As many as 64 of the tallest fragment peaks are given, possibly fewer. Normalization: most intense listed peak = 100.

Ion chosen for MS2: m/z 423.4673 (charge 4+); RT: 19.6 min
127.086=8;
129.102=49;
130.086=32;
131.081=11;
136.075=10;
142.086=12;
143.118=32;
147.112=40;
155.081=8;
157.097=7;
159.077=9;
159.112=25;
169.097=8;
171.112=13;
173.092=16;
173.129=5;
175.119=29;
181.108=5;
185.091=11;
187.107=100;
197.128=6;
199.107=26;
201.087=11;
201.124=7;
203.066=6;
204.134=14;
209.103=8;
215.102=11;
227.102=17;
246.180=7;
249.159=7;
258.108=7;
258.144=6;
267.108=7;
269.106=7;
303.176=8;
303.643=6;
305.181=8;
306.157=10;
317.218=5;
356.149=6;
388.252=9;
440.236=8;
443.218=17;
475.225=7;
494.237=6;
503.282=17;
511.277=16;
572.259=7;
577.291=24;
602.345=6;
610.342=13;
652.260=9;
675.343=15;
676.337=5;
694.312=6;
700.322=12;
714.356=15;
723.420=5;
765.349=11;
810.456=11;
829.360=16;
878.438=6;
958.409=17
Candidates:
1) VAEAHENIIHGSGATGK (good, 90%)
Calculated mass: 1689.8434 Da
Share of listed intensity explained: 38%
Bond coverage: 6 of 16
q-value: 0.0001
Organism: Homo sapiens
Measured neutral mass: 1689.840 Da
Assignments: y2-NH3 = 187.107 | y1-H2O = 129.102 | y1 = 147.112 | a2 = 143.118 | y1-NH3 = 130.086 | y7 = 577.291 | y8 = 714.356 | y2 = 204.134 | b2 = 171.112 | y3 = 305.181 | internal HENI = 494.237
Likely also present: DVPEEQEHMR, 3+, precursor 423.85. Ions: y1 = 175.119 | b2 = 215.102 | y2 = 306.157 | y3 = 443.218 | y4 = 572.259 | y5 = 700.322 | y6 = 829.360 | y7 = 958.409

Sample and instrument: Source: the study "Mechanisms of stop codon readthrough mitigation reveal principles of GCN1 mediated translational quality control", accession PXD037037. The study's record names Caenorhabditis elegans and Homo sapiens. The peptides come from proteins digested with trypsin. Spectra from Q Exactive HF, fragmentation method HCD.